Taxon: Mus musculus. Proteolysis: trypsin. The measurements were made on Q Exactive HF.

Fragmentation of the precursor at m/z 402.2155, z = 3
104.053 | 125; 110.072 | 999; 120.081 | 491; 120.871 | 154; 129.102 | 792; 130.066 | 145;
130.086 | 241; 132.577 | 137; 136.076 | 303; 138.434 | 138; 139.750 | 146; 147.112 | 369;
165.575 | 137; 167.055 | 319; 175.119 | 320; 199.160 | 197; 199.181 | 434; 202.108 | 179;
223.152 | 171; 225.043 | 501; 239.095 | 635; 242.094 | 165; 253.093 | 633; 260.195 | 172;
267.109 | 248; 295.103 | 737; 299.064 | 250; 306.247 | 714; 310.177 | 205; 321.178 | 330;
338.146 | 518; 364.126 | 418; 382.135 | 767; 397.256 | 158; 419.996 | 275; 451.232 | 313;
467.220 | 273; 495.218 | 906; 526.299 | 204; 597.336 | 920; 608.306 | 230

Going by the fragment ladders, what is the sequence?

Charge 3+ and m/z 402.2155 put the neutral mass of the precursor at 1203.625 Da.

y fragments, read from the C-terminus, starting with one water and one proton (19.018):
y1 147.112: +128.094 = K
y2 260.195: +113.083 = L/I
y3 397.256: +137.061 = H
y4 526.299: +129.043 = E
y5 597.336: +71.037 = A
From the end of the y ladder to the whole peptide (MH+): 607.30 = an unread stretch

The b ladder begins at 1.007 (a proton) and is read from the N-terminus:
b2 253.093: +252.086 = perhaps D + H (order unknown)
b3 382.135: +129.042 = E
b4 495.218: +113.083 = L/I
b5 608.306: +113.088 = L/I

What the steps support is <gap 252.086>ELLAEHLK; they leave the rest open. I and L are not distinguished.

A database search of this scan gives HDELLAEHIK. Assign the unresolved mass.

252.086: HD, 252.086 by calculation
Total: 1203.625 Da calculated, 1203.625 Da from the precursor.

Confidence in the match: 0.99
Matched peaks: 110.07 (Imm-H) | 129.10 (y1-H2O+) | 130.09 (y1-NH3+) | 147.11 (y1+) | 253.09 (b2+) | 260.20 (y2+) | 338.15 (internal-AEH) | 364.13 (b3-H2O+) | 382.14 (b3+) | 397.26 (y3+) | 451.23 (internal-LAEH) | 495.22 (b4+) | 526.30 (y4+) | 597.34 (y5+) | 608.31 (b5+)